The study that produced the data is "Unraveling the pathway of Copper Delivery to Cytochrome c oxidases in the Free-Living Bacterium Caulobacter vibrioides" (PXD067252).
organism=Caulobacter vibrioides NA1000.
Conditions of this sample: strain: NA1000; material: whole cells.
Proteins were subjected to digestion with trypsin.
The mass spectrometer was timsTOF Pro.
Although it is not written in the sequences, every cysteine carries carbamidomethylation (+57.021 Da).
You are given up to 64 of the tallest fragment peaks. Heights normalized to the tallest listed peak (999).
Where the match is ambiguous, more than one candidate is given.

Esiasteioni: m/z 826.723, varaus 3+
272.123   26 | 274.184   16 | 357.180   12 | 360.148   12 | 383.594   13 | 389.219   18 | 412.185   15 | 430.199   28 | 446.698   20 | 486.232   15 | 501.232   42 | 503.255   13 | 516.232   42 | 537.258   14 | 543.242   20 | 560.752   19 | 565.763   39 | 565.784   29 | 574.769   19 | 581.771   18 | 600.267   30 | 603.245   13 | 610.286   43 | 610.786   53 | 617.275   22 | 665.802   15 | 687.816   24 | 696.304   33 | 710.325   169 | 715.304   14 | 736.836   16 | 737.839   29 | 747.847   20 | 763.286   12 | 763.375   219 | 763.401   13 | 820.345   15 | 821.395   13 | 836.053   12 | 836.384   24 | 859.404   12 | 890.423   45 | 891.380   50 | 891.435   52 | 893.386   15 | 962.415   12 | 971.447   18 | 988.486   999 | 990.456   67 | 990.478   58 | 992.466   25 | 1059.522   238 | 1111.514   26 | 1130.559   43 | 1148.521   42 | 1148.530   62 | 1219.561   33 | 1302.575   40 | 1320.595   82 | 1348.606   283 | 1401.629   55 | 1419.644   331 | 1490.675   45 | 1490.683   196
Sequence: KDFGGEDAAVSAAEAAPQPYNDVR (near certain)
PTMs: none
Share of listed intensity explained: 74%
From protein: Uncharacterized protein (CCNA_02436, A0A0H3CC34)
Organism: Caulobacter vibrioides
Measured neutral mass: 2477.147 Da
Interpreted peaks: 274.184 (y2) | 389.219 (y3) | 503.255 (y4) | 763.375 (y6) | 891.435 (y7) | 988.486 (y8) | 1059.522 (y9) | 1130.559 (y10) | 565.784 (y10^2) | 820.345 (b8) | 891.380 (b9) | 990.456 (b10) | 1148.521 (b12) | 574.769 (b12^2) | 1219.561 (b13) | 610.286 (b13^2) | 1348.606 (b14) | 1419.644 (b15) | 710.325 (b15^2) | 1490.675 (b16) | 486.232 (y4-NH3) | 821.395 (y16-NH3^2) | 565.763 (b12-H2O^2) | 665.802 (b14-H2O^2) | 1401.629 (b15-H2O) | 736.836 (b16-H2O^2) | 272.123 (internal-AAE) | 357.180 (internal-DAAV) | 715.304 (internal-PQPYND) | 610.786 (b13^2 13C)